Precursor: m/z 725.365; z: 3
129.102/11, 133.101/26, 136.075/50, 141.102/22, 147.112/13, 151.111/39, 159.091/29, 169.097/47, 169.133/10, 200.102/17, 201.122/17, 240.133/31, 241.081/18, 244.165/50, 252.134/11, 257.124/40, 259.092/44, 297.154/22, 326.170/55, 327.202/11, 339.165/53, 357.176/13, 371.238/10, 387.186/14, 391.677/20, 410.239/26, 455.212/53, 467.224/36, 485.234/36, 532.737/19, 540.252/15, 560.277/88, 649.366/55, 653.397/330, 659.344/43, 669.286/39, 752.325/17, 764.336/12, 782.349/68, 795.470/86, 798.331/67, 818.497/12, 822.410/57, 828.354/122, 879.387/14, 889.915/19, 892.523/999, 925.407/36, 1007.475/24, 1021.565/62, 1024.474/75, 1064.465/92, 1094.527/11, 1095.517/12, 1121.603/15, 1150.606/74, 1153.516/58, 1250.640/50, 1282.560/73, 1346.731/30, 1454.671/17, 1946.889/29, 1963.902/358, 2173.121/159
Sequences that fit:
1) EVQQPS(fo)MPVEEPAAPAQLPK [good]
Molecular formula: C95H152N24O32S | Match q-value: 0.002 | Protein: Hematopoietic lineage cell-specific protein (Hcls1, P49710) | Protein positions: 277-296 | Neutral mass: 2173.073 Da
What each peak is:
129.102/11 [y1-H2O], 133.101/26 [none], 136.075/50 [none], 141.102/22 [int(PA-CO)], 147.112/13 [y1], 151.111/39 [none], 159.091/29 [none], 169.097/47 [int(PA)], 169.133/10 [none], 200.102/17 [int(AQ)], 201.122/17 [a2], 240.133/31 [int(PAA)], 241.081/18 [int(EE-H2O)], 244.165/50 [y2], 252.134/11 [none], 257.124/40 [int(QQ)], 259.092/44 [int(EE)], 297.154/22 [int(PAQ)], 326.170/55 [int(PVE)], 327.202/11 [y6^2+], 339.165/53 [b3-H2O], 357.176/13 [b3], 371.238/10 [none], 387.186/14 [none], 391.677/20 [none], 410.239/26 [int(PAQL)], 455.212/53 [int(PVEE)], 467.224/36 [b4-H2O], 485.234/36 [b4], 532.737/19 [none], 540.252/15 [none], 560.277/88 [none], 649.366/55 [none], 653.397/330 [y6], 659.344/43 [none], 669.286/39 [int(PS(fo)MPVE)], 752.325/17 [none], 764.336/12 [none], 782.349/68 [none], 795.470/86 [y8], 798.331/67 [none], 818.497/12 [none], 822.410/57 [none], 828.354/122 [b7], 879.387/14 [none], 889.915/19 [none], 892.523/999 [y9], 925.407/36 [b8], 1007.475/24 [none], 1021.565/62 [y10], 1024.474/75 [b9], 1064.465/92 [none], 1094.527/11 [none], 1095.517/12 [none], 1121.603/15 [none], 1150.606/74 [y11], 1153.516/58 [b10], 1250.640/50 [none], 1282.560/73 [b11], 1346.731/30 [y13], 1454.671/17 [none], 1946.889/29 [none], 1963.902/358 [none], 2173.121/159 [none]

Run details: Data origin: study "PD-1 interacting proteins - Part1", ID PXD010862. The material is from Mus musculus. Conditions of this sample: material: CD4+ effector T cells; extract: Strep-Tactin affinity purification of PD-1 complexes. The digest was prepared with trypsin. Instrument | Orbitrap Fusion Lumos. Peaks come from MaxQuant's processed lists, in which most multiply charged fragments are given as 1+.